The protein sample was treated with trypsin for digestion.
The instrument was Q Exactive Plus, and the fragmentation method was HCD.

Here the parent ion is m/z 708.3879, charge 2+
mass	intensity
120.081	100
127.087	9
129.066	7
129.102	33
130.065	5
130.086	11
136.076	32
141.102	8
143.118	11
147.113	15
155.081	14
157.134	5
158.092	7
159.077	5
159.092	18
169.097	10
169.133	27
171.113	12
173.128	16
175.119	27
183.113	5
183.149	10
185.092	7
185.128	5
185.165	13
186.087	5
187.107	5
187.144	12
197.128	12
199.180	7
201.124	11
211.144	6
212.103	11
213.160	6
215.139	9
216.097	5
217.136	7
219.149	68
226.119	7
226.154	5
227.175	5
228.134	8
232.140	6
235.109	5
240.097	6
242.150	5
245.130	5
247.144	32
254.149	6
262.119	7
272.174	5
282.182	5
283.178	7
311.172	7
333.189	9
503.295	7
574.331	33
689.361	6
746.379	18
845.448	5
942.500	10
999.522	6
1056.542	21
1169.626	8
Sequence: FVIGGPVGDAGLTGR (prob. 99%)
Mods: none
Elemental formula: C63H102N18O19
Calculated mass: 1414.7569 Da
Matched intensity: 66%
Cleavages seen: 12 of 14
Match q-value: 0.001
Source protein: S-adenosylmethionine synthase (metK, R4Z240)
Protein positions: 244-258
Peak assignments: imm F at 120.081; a2 at 219.149; y6 at 574.331; b2 at 247.144; y1 at 175.119; int PV-CO at 169.133; y12 at 1056.542; y8 at 746.379; int GP at 155.081; int VI-CO at 185.165; int LT-CO at 187.144; int PV at 197.128; int IG at 171.113; int IG-CO at 143.118; int GGP at 212.103; y10 at 942.500; int LT at 215.139; int GP-CO at 127.087; y3 at 333.189; int IGG at 228.134; y13 at 1169.626; y1-NH3 at 158.092; int AG at 129.066; int GGPV at 311.172; y5 at 503.295; y2 at 232.140; y11 at 999.522; int GPV at 254.149; int VI at 213.160; y7 at 689.361; y9 at 845.448; int TG at 159.077; int AGL at 242.150